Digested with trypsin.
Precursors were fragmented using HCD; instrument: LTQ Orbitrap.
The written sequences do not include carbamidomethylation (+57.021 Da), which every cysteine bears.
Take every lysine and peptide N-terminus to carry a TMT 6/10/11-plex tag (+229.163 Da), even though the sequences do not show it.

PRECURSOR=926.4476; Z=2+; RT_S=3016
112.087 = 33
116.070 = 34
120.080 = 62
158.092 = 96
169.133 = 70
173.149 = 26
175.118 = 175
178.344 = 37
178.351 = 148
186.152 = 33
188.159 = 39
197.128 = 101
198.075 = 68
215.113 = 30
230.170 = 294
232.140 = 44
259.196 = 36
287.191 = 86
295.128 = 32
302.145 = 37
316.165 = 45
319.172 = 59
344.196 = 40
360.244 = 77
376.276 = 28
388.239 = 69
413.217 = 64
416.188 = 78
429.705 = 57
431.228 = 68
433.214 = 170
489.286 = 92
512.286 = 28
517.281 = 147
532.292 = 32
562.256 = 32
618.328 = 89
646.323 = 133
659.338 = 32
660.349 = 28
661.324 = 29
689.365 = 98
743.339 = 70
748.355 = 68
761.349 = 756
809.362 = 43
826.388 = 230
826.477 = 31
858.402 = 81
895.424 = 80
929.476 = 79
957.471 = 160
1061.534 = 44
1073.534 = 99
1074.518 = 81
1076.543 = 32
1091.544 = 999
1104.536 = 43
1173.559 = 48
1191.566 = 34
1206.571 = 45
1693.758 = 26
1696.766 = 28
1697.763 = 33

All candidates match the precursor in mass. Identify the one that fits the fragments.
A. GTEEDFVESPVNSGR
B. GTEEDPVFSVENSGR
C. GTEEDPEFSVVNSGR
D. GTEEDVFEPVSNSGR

Answer: B
Count the b and y ions that match: 12 for A, 19 for B, 13 for C and 11 for D.

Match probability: 99%
Assignments: imm. R-NH3 112.087 | imm. F 120.080 | y1-NH3 158.092 | internal PV-CO 169.133 | y1 175.118 | internal PV 197.128 | y2-NH3 215.113 | intact tag 230.170 | y2 232.140 | a1 259.196 | b1 287.191 | y3-NH3 302.145 | y3 319.172 | internal PVF 344.196 | a2 360.244 | b2 388.239 | y4-NH3 416.188 | internal PVFS 431.228 | y4 433.214 | a3 489.286 | b3 517.281 | y5 562.256 | a4 618.328 | b4 646.323 | internal PVFSVE 659.338 | y6 661.324 | b5-H2O 743.339 | y7 748.355 | b5 761.349 | b6 858.402 | y8 895.424 | a7 929.476 | b7 957.471 | y10-H2O 1073.534 | y10-NH3 1074.518 | a8 1076.543 | y10 1091.544 | b8 1104.536 | b9-H2O 1173.559 | b9 1191.566 | y11 1206.571